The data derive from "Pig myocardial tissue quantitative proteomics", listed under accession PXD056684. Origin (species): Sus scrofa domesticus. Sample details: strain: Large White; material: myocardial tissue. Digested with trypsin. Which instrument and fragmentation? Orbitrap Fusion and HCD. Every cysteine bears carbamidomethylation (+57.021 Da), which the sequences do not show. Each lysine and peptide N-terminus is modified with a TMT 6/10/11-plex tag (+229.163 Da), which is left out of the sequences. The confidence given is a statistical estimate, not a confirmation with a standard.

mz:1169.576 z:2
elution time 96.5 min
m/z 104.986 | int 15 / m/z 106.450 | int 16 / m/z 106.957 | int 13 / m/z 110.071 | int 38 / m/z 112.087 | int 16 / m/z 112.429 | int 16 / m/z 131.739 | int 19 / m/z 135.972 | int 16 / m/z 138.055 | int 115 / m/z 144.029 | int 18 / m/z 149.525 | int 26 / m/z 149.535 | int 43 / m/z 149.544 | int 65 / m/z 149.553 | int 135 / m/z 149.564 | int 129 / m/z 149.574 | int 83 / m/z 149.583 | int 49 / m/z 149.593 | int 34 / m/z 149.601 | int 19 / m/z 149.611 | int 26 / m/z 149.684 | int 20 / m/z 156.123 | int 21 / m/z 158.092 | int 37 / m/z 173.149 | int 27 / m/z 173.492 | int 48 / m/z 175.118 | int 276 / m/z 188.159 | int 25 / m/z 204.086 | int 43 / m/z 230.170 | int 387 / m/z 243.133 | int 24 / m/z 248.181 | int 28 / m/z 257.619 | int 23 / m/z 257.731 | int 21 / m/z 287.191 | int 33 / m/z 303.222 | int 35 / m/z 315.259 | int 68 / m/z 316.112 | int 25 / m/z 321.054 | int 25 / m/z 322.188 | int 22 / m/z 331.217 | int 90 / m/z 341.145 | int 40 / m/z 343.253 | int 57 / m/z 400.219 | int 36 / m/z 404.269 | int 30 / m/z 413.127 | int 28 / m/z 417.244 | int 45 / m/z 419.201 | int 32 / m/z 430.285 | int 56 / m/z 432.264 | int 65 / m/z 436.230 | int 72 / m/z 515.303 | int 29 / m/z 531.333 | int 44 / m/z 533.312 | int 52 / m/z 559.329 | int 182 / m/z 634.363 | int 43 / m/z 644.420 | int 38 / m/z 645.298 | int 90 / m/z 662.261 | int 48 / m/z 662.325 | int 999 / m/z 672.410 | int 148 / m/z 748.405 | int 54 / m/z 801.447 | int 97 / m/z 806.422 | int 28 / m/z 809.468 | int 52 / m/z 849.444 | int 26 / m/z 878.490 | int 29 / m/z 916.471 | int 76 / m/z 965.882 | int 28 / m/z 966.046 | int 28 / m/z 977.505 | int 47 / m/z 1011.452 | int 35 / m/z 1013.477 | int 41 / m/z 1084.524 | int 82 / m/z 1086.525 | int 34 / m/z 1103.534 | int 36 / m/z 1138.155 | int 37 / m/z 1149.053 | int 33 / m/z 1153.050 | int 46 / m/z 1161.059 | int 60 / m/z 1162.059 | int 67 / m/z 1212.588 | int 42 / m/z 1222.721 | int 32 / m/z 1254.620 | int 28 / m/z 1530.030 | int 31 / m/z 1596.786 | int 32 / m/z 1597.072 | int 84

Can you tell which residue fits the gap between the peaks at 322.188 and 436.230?
The difference is 114.042, which corresponds to asparagine (N), residue mass 114.043.

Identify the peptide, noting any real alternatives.
LSELHCDQLHVDPENFR
Certainty: secure
Other candidates: n/a

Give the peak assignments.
{"y5": 662.33, "whole tag": 230.17, "y1": 175.12, "b3": 559.33, "b4": 672.41, "y5-NH3": 645.30, "b7": 1084.52, "y3": 436.23, "a1": 315.26, "prec-NH3²⁺": 1161.06, "b1": 343.25, "b2": 430.29, "b5": 809.47, "a3": 531.33, "b8": 1212.59, "y8": 1013.48, "int(PEN)": 341.15, "imm. H": 110.07, "a4": 644.42, "y1-NH3": 158.09, "y3-NH3": 419.20, "y10": 1254.62, "int(EL)": 243.13, "y2": 322.19, "imm. R-NH3": 112.09}

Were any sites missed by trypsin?
No site was missed.

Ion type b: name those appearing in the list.
b1, b2, b3, b4, b5, b7 and b8.